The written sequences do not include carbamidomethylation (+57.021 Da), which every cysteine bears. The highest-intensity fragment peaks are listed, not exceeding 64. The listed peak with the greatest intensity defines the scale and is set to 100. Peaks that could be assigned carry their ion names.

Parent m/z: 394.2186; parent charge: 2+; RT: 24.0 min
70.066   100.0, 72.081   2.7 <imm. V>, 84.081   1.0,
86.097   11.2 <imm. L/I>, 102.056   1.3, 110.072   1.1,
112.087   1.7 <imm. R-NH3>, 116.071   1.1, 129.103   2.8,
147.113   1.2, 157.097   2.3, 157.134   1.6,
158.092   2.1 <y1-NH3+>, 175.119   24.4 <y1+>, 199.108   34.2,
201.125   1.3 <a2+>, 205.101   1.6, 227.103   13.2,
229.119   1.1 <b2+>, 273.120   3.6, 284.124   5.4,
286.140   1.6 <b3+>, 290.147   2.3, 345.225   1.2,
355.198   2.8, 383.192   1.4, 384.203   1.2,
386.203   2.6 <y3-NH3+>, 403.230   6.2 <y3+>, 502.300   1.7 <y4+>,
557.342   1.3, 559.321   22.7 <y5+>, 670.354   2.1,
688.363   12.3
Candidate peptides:
1) LDGVDLR (possible, 40%)
2) LDGVDIR (possible, 40%)
3) VDAVDLR (unlikely, 10%)
4) LDGVLDR (unlikely, 10%)
Precursor neutral mass: 786.423 Da

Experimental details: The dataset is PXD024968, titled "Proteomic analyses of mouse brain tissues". In terms of species, the sample is from Mus musculus. The protease used was trypsin. The peptide ions were fragmented by HCD; the mass spectrometer was Q Exactive HF.